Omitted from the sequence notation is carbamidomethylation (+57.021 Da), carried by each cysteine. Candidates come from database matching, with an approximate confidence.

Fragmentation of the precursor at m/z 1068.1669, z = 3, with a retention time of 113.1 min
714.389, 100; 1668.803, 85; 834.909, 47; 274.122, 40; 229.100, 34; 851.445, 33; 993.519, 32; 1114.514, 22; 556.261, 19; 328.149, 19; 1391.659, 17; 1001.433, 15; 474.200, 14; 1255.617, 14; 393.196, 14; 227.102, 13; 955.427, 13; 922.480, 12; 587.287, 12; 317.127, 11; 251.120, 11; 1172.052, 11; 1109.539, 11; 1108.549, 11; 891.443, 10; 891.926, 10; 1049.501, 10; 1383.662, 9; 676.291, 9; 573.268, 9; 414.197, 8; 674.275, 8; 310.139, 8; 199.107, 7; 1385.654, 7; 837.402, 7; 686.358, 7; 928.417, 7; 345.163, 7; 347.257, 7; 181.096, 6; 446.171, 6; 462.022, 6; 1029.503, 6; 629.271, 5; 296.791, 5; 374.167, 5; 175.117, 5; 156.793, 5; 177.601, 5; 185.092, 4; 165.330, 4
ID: AAMFPETLDEGMQIPSTQFDAAHPTNVQR
Assignment confidence: 90%
Alternative assignments: none
Formula: C138H212N38O46S2 | Error: -2.2 ppm | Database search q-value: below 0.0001 | Species: Homo sapiens
Peak assignments:
y1	175.117
y6	714.389
y7	851.445
y8	922.480
y9	993.519
y10	1108.549
y11	1255.617
y12	1383.662
y15	1668.803
y15^2	834.909
y16^2	891.443
y19^2	1049.501
y25^2	1391.659
b3	274.122
b6-H2O	629.271
int PT-H2O	181.096
int PS	185.092
int PT	199.107
int PE	227.102
int PET-H2O	310.139
int GMQ	317.127
int PET	328.149
int FPE	374.167
int PSTQ	414.197
int EGMQ	446.171
int PETLD	556.261
int PSTQFD	676.291

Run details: In terms of species, the sample is from Homo sapiens. Experimental condition: material: retinal pigment epithelium, organelle-enriched fraction; clinical group: no AMD (Minnesota Grading System stage 1). Cleavage enzyme: trypsin. Instrument: Orbitrap Fusion Lumos.